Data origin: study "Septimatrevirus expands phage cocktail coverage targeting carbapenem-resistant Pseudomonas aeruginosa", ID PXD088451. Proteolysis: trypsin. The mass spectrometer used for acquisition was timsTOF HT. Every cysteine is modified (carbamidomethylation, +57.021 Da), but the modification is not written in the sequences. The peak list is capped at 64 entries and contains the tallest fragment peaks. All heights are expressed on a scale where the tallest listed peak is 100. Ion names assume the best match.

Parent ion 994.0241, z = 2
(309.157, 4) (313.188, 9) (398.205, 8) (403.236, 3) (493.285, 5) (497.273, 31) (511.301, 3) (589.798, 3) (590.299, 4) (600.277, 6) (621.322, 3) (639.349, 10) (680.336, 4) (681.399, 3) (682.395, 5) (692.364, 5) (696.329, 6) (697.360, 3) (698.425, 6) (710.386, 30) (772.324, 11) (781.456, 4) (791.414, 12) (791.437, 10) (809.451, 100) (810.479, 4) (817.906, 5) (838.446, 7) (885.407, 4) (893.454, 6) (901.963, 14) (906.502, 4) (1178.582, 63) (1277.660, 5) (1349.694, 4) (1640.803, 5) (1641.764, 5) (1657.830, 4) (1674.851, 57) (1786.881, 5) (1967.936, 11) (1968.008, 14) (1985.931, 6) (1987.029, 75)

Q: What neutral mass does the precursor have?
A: From (m/z − 1.00728) × 2 we get 1986.034 Da.

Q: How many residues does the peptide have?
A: It has 18 residues.

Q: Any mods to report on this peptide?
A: No modification to report.

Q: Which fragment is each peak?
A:
b8: 809.451
precursor: 1987.029
y10: 1178.582
y15: 1674.851
internal PTQAV: 497.273
b7: 710.386
y16^2+: 901.963
y6: 772.324
b6: 639.349
b8-18: 791.437
b3: 313.188
internal PTQA: 398.205
y16-17^2+: 893.454
y4: 600.277
y11: 1277.660
b5-18: 493.285
b7-18: 692.364
y15-17: 1657.830
a8: 781.456
y7: 885.407
b9: 906.502
y10^2+: 589.798

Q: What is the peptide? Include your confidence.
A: ALQPTQAVPPVIGDYDFR (99%)

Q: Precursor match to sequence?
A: m/z (calc) = 994.0178; error = +6.3 ppm.